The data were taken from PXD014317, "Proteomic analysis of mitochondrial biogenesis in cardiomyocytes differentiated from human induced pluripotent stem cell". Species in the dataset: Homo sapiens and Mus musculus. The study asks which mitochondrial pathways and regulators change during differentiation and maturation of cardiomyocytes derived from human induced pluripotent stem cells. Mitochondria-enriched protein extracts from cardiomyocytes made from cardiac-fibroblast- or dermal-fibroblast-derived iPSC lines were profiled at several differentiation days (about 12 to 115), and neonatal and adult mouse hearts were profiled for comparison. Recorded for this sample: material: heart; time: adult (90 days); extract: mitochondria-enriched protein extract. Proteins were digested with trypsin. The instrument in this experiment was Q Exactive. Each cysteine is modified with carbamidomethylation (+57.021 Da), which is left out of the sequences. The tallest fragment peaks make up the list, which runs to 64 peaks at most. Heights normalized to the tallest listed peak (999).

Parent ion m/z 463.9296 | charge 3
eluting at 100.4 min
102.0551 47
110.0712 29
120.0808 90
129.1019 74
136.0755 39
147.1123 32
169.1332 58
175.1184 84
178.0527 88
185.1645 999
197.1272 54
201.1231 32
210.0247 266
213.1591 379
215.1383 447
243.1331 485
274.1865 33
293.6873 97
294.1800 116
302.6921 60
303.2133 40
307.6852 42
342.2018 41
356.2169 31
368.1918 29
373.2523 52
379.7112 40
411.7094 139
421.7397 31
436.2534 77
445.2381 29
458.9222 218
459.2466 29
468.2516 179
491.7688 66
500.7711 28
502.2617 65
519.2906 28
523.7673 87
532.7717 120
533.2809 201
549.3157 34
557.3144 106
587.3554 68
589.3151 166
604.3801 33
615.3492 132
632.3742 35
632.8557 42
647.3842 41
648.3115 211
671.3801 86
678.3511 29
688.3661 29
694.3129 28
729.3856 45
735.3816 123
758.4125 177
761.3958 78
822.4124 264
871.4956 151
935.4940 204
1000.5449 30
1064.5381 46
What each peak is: 147.1123 (y1+ +K) | 303.2133 (y2+ +R) | 549.3157 (y4+ +M[Oxidation]V) | 735.3816 (y6+ +GE) | 368.1918 (y6++) | 822.4124 (y7+ +S) | 411.7094 (y7++) | 935.4940 (y8+ +L) | 468.2516 (y8++) | 1064.5381 (y9+ +E) | 532.7717 (y9++) | 589.3151 (y10++ +L) | 213.1591 (b2+ +LV) | 129.1019 (y1-H2O+) | 671.3801 (y6-CH4SO+) | 758.4125 (y7-CH4SO+) | 379.7112 (y7-CH4SO++) | 871.4956 (y8-CH4SO+) | 436.2534 (y8-CH4SO++) | 459.2466 (y8-H2O++) | 1000.5449 (y9-CH4SO+) | 500.7711 (y9-CH4SO++) | 523.7673 (y9-H2O++) | 557.3144 (y10-CH4SO++) | 185.1645 (a2+) | 201.1231 (internal LS) | 215.1383 (internal LE-CO) | 243.1331 (internal LE) | 342.2018 (internal VLE) | 356.2169 (internal LEL) | 102.0551 (Imm-E)
Ranked matches:
- LVLELSGEM[Oxidation]VRK [secure, 99%]
PTMs: oxidation on M9; Molecular formula: C60H108N16O19S; Calculated monoisotopic mass: 1388.7697 Da; Matched intensity: 65%; Cleavages seen: 8 of 11; Protein: NADH dehydrogenase [ubiquinone] iron-sulfur protein 2, mitochondrial (Ndufs2, Q91WD5); Location: 97-108; Neutral mass: 1388.767 Da; Order not fixed by the main ion series: L1-V2, G7-E8, M9-V10